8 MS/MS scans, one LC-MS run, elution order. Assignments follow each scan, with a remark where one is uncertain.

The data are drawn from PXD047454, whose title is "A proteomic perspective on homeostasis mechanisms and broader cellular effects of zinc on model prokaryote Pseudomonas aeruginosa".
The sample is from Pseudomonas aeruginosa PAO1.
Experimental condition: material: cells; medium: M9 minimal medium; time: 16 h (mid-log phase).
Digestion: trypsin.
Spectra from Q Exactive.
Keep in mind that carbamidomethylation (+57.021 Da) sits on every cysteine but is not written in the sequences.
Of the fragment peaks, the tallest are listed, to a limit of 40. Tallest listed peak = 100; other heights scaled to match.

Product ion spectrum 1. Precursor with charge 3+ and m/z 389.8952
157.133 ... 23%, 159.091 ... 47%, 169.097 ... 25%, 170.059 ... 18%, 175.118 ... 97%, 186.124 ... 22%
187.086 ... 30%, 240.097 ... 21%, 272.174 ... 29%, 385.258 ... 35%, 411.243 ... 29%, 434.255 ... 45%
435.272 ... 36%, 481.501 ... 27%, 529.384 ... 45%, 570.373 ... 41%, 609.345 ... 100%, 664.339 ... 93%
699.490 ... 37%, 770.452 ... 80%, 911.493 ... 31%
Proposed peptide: LWPAEGKPLR via the M+1 peak (almost certain)
Molecular formula: C55H87N15O13
Calculated monoisotopic mass: 1165.6608 Da
Stretches of unproven order: L1-W2, A4-E5, G6-K7, P8-L9
Assignments: [(175.118, "y1"), (770.452, "y7"), (159.091, "immonium W"), (434.255, "y8^2+"), (570.373, "y5"), (385.258, "y3"), (272.174, "a2"), (169.097, "internal PA"), (186.124, "internal GK")]

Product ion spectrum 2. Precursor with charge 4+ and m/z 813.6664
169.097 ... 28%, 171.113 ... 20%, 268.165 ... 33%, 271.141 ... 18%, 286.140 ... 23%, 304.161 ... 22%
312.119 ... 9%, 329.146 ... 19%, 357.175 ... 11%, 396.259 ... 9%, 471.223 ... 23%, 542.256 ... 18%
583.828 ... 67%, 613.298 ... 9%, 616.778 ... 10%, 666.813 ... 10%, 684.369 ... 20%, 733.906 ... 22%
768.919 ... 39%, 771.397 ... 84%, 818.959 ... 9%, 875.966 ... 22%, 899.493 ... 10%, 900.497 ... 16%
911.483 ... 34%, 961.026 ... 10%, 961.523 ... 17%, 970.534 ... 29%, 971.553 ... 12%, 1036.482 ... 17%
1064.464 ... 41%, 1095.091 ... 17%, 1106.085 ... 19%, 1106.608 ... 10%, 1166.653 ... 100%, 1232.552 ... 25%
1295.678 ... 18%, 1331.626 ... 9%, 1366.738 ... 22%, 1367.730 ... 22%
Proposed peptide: AAQEAAATAGAEPAVVADVAVAEPVAKPAAVEER + a sodium ion in place of a proton (+21.982 Da) (site open) (highly likely)
Assignments: [(1166.653, "y11"), (771.397, "y7"), (583.828, "y11^2+"), (1064.464, "b12"), (768.919, "y15^2+"), (911.483, "y18^2+"), (268.165, "internal PAV"), (970.534, "y9"), (169.097, "internal PA"), (1232.552, "b14"), (471.223, "b5"), (286.140, "internal VAD"), (1367.730, "y13 iso1"), (1366.738, "y13"), (304.161, "y2"), (875.966, "y17^2+"), (171.113, "internal AV"), (329.146, "internal AQE"), (271.141, "b3"), (542.256, "b6"), (1295.678, "y12"), (961.523, "y19^2+ iso1"), (357.175, "internal ADVA"), (899.493, "y8"), (961.026, "y19^2+"), (1331.626, "b15"), (613.298, "b7"), (396.259, "internal PVAK")]

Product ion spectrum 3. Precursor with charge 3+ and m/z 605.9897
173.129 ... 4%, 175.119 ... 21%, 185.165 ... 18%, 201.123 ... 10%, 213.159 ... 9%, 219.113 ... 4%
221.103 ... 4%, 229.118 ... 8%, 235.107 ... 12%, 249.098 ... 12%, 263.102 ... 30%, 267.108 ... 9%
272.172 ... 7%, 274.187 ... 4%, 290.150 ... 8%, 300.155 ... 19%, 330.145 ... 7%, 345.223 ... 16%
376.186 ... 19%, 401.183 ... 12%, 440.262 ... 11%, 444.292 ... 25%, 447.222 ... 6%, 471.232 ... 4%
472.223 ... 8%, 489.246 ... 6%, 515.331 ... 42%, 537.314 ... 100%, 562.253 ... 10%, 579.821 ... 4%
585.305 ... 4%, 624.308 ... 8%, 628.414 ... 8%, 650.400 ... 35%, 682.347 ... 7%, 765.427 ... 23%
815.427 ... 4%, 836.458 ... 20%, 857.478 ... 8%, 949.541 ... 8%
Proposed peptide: QAFAALANGNDNLAVAVR via the M+1 peak (highly likely)
Molecular formula: C78H127N25O25
Calculated monoisotopic mass: 1813.9435 Da
Stretches of unproven order: Q1-A5, L6-N10, D11-N12
Assignments: [(515.331, "y5"), (444.292, "y4"), (175.119, "y1"), (345.223, "y3"), (401.183, "b4-17"), (472.223, "b5-17"), (857.478, "y8"), (628.414, "y6"), (290.150, "internal AFA"), (330.145, "b3-17"), (489.246, "b5"), (471.232, "b5-18"), (585.305, "b6-17"), (274.187, "y2")]

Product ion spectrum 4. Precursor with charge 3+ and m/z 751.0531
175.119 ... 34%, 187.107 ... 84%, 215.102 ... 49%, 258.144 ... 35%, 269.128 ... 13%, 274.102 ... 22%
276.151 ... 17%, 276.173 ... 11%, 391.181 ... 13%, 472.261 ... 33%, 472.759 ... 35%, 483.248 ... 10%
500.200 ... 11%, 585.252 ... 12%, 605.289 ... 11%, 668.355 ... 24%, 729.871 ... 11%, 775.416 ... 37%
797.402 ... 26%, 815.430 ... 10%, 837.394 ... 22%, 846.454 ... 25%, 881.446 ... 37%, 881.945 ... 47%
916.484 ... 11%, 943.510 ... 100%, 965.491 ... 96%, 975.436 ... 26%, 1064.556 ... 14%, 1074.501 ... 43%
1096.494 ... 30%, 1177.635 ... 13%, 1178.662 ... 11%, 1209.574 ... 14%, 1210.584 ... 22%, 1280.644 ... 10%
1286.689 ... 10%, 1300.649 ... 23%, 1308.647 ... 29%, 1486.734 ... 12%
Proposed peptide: no reliable match

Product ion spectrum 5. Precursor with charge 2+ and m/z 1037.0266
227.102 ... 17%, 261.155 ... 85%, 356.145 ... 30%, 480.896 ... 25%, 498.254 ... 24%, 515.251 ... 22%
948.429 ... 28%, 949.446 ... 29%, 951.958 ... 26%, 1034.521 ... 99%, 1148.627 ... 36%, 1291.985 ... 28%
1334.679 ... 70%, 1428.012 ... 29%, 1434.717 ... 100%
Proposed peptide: LGPEEITADIPNVGEAALNK + a sodium ion in place of a proton (+21.982 Da) (site open) (about even)
Assignments: [(1434.717, "y14"), (261.155, "y2"), (356.145, "internal PEE"), (948.429, "b9"), (951.958, "y18^2+"), (498.254, "y10-17^2+"), (227.102, "internal PE")]

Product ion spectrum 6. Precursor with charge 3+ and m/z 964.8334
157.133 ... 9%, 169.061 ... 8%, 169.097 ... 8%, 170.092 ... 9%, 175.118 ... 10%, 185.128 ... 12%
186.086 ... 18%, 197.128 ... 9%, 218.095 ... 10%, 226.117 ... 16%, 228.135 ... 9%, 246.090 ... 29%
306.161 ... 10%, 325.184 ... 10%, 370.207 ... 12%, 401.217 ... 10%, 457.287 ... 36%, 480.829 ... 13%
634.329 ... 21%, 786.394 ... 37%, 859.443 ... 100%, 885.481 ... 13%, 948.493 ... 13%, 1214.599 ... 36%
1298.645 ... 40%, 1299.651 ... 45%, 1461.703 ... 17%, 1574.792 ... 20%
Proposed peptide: LAGQLDALMPAHVIYPQVDPQPAGFSR via the M+1 peak (highly likely)
Molecular formula: C131H203N35O37S
Calculated monoisotopic mass: 2890.4800 Da
Stretches of unproven order: L1-A2, G3-Q4, L5-V13, P16-D19, P20-Q21, P22-S26
Assignments: [(859.443, "y8"), (1299.651, "y12 iso1"), (1298.645, "y12"), (634.329, "y6"), (1574.792, "y14"), (186.086, "internal GQ"), (1461.703, "y13"), (226.117, "internal PQ"), (185.128, "b2"), (370.207, "b4"), (325.184, "internal PQV"), (175.118, "y1"), (157.133, "a2"), (228.135, "internal QV"), (169.097, "internal PA")]

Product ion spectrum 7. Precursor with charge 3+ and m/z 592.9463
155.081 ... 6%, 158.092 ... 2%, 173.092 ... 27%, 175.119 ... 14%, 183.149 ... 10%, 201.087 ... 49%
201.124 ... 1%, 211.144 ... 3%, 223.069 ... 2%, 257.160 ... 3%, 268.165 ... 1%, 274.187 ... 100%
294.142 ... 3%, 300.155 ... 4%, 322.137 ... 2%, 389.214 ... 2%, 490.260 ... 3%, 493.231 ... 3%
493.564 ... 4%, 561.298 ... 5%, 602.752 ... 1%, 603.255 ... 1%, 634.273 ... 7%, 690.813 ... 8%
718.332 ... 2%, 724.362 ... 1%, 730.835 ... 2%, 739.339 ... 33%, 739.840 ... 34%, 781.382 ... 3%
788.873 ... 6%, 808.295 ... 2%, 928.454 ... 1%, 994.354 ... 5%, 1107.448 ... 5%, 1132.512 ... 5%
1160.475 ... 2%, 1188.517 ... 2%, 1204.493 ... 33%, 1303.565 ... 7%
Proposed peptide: AEVPLGEMFGYATDVR and a sodium ion in place of a proton (+21.982 Da), position not fixed by the fragments (highly likely)
Assignments: [(274.187, "y2"), (201.087, "b2"), (739.840, "y13^2+ iso1"), (739.339, "y13^2+"), (173.092, "a2"), (175.119, "y1"), (183.149, "internal PL-28"), (690.813, "y12^2+"), (634.273, "y11^2+"), (788.873, "y14^2+"), (561.298, "y5"), (493.564, "y13^3+ iso1"), (300.155, "b3"), (257.160, "y2-17"), (493.231, "y13^3+"), (781.382, "y7"), (490.260, "y4"), (211.144, "internal PL"), (158.092, "y1-17"), (389.214, "y3"), (322.137, "internal LGE[+21.9819]"), (718.332, "b7"), (928.454, "y8"), (268.165, "internal PLG"), (724.362, "y6")]

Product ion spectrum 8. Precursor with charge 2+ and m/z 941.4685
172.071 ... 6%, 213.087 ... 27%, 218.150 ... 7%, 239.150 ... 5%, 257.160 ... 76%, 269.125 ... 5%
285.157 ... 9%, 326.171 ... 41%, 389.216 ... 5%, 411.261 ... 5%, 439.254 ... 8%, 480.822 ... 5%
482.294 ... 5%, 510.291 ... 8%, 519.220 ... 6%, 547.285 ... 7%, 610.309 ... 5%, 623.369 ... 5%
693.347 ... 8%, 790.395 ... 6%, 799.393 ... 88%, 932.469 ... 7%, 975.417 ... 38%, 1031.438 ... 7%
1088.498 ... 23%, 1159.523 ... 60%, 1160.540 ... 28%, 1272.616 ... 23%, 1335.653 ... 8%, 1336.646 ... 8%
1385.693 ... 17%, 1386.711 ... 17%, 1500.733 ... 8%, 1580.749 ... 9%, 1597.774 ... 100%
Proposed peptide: GGGIPDLIAIYQDASGNAK plus a sodium ion in place of a proton (+21.982 Da), site not determined (highly likely)
Assignments: [(1597.774, "y15"), (799.393, "y15^2+"), (257.160, "a4"), (1159.523, "y11"), (326.171, "internal IPD"), (975.417, "y9"), (213.087, "internal PD"), (1272.616, "y12"), (1088.498, "y10"), (1385.693, "y13"), (285.157, "b4"), (1580.749, "y15-17"), (439.254, "internal IPDL"), (510.291, "internal PDLIA"), (1500.733, "y14"), (1336.646, "b13 iso1"), (1335.653, "b13"), (693.347, "y13^2+"), (547.285, "y6"), (218.150, "y2"), (932.469, "prec-18^2+"), (172.071, "b3"), (790.395, "y15-18^2+"), (610.309, "b7"), (389.216, "y4")]